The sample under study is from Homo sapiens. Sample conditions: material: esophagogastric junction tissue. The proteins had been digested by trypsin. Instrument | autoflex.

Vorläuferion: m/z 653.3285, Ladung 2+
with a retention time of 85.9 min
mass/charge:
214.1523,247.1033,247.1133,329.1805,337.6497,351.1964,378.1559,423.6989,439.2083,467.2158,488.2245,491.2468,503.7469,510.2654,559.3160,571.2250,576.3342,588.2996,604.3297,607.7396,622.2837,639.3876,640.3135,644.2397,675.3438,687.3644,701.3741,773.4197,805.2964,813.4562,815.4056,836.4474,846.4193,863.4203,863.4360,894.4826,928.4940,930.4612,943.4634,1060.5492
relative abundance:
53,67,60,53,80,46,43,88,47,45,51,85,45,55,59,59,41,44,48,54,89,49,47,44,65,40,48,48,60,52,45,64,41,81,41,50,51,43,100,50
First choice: VDYIMQLPVPM (prob. 99%)
Formula: C60H96N12O16S2
Theoretical neutral mass: 1304.6509 Da
Share of listed intensity explained: 23%
Taxon: Homo sapiens
Measured neutral mass: 1304.642 Da
Peptide ends: one end was not made by the enzyme
Stretches of unproven order: V1-Y3, Q6-L7, P8-V9, P10-M11
Peak annotations: [(943.4634, "b8-17"), (622.2837, "b5"), (491.2468, "b4"), (247.1133, "y2"), (928.4940, "y8"), (815.4056, "y7"), (846.4193, "b7-17"), (863.4360, "b7")]